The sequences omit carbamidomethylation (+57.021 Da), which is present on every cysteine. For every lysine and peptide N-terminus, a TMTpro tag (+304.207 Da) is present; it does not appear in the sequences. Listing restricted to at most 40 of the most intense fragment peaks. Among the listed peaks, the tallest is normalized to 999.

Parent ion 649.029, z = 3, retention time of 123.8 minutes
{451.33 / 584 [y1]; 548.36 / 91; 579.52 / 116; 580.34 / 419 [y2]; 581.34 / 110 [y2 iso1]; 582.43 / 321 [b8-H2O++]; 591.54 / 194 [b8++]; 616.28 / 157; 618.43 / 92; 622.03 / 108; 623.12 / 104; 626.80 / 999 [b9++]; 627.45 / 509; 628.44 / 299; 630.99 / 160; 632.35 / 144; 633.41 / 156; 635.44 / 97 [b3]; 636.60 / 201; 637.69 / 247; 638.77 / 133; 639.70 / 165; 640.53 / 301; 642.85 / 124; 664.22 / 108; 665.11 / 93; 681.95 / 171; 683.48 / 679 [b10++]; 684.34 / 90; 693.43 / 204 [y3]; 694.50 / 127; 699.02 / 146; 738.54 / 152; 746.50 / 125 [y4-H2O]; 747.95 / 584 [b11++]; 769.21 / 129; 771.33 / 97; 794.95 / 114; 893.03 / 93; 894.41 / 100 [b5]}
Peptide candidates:
  LGCVCSSLALEK (90%)
Modified residues: only the fixed ones | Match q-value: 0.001 | Source protein: MAX gene-associated protein (MGA, Q8IWI9) | Location: 1054-1065 | Species: Homo sapiens | Neutral mass: 1944.065 Da

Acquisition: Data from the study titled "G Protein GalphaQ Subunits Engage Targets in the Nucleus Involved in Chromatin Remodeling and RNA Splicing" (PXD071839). Sample species: Homo sapiens. Sample details: strain: HEK293A; material: cells; extract: streptavidin pulldown of biotinylated proteins; multiplexed conditions: Galphaq(Q209L)-TurboID, Galphaq(wild type)-TurboID, TurboID-CaaX control. The sample was digested using trypsin. These are CID spectra acquired on Orbitrap Fusion. MS2 resolution: low (0.5 m/z tolerance).